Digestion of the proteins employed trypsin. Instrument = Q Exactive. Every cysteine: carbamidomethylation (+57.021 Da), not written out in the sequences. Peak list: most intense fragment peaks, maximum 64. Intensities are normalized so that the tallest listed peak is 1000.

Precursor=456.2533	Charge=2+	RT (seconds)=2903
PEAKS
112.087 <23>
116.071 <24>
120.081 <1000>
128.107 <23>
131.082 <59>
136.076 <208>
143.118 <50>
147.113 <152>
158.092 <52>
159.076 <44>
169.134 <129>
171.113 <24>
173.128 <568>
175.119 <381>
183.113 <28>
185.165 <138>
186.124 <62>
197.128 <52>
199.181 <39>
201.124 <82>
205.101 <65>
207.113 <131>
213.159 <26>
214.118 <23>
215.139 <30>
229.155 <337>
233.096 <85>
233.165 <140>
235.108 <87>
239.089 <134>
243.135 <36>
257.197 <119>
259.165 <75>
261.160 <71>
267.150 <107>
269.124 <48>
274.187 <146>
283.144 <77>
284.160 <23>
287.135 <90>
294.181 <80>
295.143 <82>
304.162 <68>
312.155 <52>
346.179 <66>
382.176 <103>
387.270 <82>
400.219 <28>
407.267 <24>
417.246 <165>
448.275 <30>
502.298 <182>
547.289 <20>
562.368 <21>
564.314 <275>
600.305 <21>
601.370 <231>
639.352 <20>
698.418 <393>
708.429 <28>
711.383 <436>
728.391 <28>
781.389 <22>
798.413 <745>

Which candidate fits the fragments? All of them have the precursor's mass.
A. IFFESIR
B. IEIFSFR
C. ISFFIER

Selected: C, ISFFIER. A count of matched b and y ions gives 3 for A, 3 for B and 7 for C.

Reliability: 99%
Fragment annotation: [(175.119, "y1"), (304.162, "y2"), (417.246, "y3"), (564.314, "y4"), (711.383, "y5"), (798.413, "y6"), (201.124, "b2"), (158.092, "y1-NH3"), (287.135, "y2-NH3"), (400.219, "y3-NH3"), (547.289, "y4-NH3"), (781.389, "y6-NH3"), (183.113, "b2-H2O"), (173.128, "a2"), (207.113, "internal-SF-CO"), (215.139, "internal-IE-CO"), (233.165, "internal-FI-CO"), (235.108, "internal-SF"), (243.135, "internal-IE"), (261.160, "internal-FI"), (267.150, "internal-FF-CO"), (295.143, "internal-FF"), (382.176, "internal-SFF"), (112.087, "R-NH3 immonium"), (120.081, "F immonium")]